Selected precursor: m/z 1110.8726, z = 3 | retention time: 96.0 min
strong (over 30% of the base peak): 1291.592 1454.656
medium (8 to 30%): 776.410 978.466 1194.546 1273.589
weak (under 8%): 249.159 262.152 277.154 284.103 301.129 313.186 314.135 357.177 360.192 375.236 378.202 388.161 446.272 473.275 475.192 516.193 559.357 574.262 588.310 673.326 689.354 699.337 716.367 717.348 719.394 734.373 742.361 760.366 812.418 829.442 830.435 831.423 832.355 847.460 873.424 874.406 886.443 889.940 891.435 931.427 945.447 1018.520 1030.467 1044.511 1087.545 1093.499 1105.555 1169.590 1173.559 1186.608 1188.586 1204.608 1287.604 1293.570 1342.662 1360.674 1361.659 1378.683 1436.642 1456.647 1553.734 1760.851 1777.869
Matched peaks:
a2 249.159
y2 262.152
b2 277.154
int WN 301.129
int NVV 313.186
int PTD 314.135
int LNE 357.177
y6^2 360.192
y3 375.236
b3 378.202
int SWN 388.161
y4 446.272
b4-H2O 473.275
int SSWN 475.192
int PTDSN(+0.98) 516.193
y5 559.357
b5-NH3 588.310
b6-H2O 716.367
b6-NH3 717.348
y6 719.394
b6 734.373
y7 776.410
b7-H2O 829.442
b7-NH3 830.435
b7 847.460
y8-H2O 873.424
y8-NH3 874.406
y8 891.435
y9 978.466
b9 1018.520
b10-H2O 1087.545
y10 1093.499
b10 1105.555
b11-H2O 1186.608
y11 1194.546
b11 1204.608
y12-H2O 1273.589
y12 1291.592
b13-H2O 1360.674
b13-NH3 1361.659
b13 1378.683
y13-H2O 1436.642
y13 1454.656
y14 1553.734
b16-NH3 1760.851
b16 1777.869
Peptide: LYTLNELGNSVSSWNVVYPTDSN(+0.98)GC(+57.02)LALSR
Reliability: 0.99
Modifications: deamidation on N23 and carbamidomethylation on C25 | Molecular formula: C145H224N38O50S | Theoretical neutral mass: 3329.5874 Da | Error: +2.6 ppm | Intensity explained: 88% | Cleavages seen: 21 of 29 | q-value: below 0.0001 | From protein: 6-phosphogluconolactonase (SMACR_07732, A0A8S8ZMK4) | Residues: 228-257

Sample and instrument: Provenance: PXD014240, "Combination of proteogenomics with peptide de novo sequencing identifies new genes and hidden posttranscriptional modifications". Organism: Sordaria macrospora. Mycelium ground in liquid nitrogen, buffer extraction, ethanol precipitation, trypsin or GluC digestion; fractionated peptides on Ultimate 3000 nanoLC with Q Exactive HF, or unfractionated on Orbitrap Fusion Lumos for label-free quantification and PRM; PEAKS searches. Sample conditions: strain: R19027 (wild type); genotype: wild type; genome: PRJNA391581; material: mycelium; time: 7 days; medium: BMM liquid medium; method: trypsin digestion, pH 8. Digestion was done with trypsin.